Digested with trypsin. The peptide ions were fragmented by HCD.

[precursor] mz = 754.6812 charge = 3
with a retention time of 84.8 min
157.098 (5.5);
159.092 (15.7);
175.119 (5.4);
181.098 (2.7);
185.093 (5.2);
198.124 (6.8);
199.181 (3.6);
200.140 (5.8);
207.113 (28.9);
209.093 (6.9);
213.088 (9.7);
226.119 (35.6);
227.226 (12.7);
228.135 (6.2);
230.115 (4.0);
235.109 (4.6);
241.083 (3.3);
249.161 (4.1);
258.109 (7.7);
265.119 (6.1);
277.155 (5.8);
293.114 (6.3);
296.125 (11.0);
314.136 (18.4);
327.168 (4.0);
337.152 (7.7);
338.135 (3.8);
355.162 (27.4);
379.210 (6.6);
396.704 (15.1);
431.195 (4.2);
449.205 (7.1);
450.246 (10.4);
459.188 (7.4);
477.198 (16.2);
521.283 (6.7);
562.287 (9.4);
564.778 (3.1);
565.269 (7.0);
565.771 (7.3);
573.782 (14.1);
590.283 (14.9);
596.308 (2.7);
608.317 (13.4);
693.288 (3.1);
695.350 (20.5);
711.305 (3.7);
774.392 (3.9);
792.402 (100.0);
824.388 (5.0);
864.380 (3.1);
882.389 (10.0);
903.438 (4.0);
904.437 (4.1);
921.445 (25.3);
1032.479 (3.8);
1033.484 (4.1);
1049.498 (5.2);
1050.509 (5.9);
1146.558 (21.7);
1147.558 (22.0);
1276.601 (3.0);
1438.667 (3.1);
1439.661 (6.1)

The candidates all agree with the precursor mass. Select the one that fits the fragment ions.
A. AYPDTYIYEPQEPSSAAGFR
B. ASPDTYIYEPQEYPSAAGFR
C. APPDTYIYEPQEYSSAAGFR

AYPDTYIYEPQEPSSAAGFR (A). The counts of b and y ions that match are 16 for A, 5 for B and 7 for C.

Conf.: almost certain, 99%
Fragment assignments: 157.10 -> int PS-CO, 175.12 -> y1, 185.09 -> int PS, 198.12 -> int PQ-CO, 207.11 -> a2, 213.09 -> int PD, 226.12 -> int PQ, 230.12 -> int SAA, 235.11 -> b2, 249.16 -> int YI-CO, 258.11 -> int QE, 265.12 -> int TY, 277.16 -> int YI, 293.11 -> int YE, 296.13 -> int PDT-H2O, 314.14 -> int PDT, 337.15 -> int EPQ-H2O, 355.16 -> int EPQ, 379.21 -> y3, 396.70 -> y8²⁺, 450.25 -> y4, 477.20 -> int YPDT, 521.28 -> y5, 564.78 -> y11-H2O²⁺, 565.27 -> y11-NH3²⁺, 565.77 -> y11-NH3²⁺ isotope, 573.78 -> y11²⁺, 590.28 -> int PDTYI, 608.32 -> y6, 693.29 -> b6-H2O, 695.35 -> y7, 711.31 -> b6, 774.39 -> y8-H2O, 792.40 -> y8, 824.39 -> b7, 903.44 -> y9-H2O, 904.44 -> y9-H2O isotope, 921.45 -> y9, 1032.48 -> y10-NH3, 1033.48 -> y10-NH3 isotope, 1049.50 -> y10, 1050.51 -> y10 isotope, 1146.56 -> y11, 1147.56 -> y11 isotope, 1438.67 -> y13